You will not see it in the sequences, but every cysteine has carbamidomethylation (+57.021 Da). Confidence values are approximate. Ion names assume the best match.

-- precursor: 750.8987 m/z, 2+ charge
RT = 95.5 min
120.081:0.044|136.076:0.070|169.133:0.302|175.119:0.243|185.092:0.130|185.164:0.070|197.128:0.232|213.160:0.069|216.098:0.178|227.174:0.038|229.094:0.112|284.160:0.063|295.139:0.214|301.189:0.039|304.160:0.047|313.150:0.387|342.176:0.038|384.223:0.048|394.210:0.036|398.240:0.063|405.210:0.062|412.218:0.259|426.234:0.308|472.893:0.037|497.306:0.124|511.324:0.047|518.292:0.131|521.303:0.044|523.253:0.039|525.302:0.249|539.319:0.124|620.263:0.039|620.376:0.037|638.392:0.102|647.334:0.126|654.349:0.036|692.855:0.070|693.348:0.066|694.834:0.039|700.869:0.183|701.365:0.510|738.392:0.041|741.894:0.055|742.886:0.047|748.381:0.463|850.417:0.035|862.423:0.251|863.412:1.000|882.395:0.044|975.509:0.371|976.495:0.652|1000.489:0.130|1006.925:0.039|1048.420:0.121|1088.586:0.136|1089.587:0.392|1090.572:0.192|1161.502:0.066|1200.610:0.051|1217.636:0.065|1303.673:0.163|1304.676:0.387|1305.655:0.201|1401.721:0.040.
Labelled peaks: 863.412 is y7 | 976.495 is y8 | 701.365 is y12^2 | 748.381 is y6 | 1089.587 is y9 | 1304.676 is y11 | 313.150 is int(PSQ) | 426.234 is int(PSQL) | 169.133 is a2 | 412.218 is b4 | 525.302 is b5 | 175.119 is y1 | 197.128 is b2 | 295.139 is int(PSQ-H2O) | 216.098 is int(SQ) | 518.292 is y4 | 185.092 is int(PS) | 647.334 is y5 | 497.306 is a5 | 539.319 is int(PSQLL) | 638.392 is b6 | 692.855 is y12-NH3^2 | 1217.636 is y10 | 284.160 is b3 | 405.210 is y3 | 741.894 is precursor-H2O^2 | 1200.610 is y10-NH3 | 384.223 is a4 | 304.160 is y2 | 1401.721 is y12 | 227.174 is int(LL) | 620.376 is b6-H2O | 654.349 is int(PSQLLN[Deamidated]) | 394.210 is b4-H2O
Candidates:
* VPSQLLN[Deamidated]TELTER: high
Modifications: deamidation on N7 | Intensity explained: 72% | Bond coverage: 12 of 12 | Protein match: Peroxidasin homolog (PXDN, Q92626) | Residues: 1130-1142 | Organism: Homo sapiens | Observed mass: 1499.783 Da | Residues the ladder does not order: none

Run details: Species sampled: Homo sapiens. Proteins were digested with trypsin. Peptide fragmentation: HCD.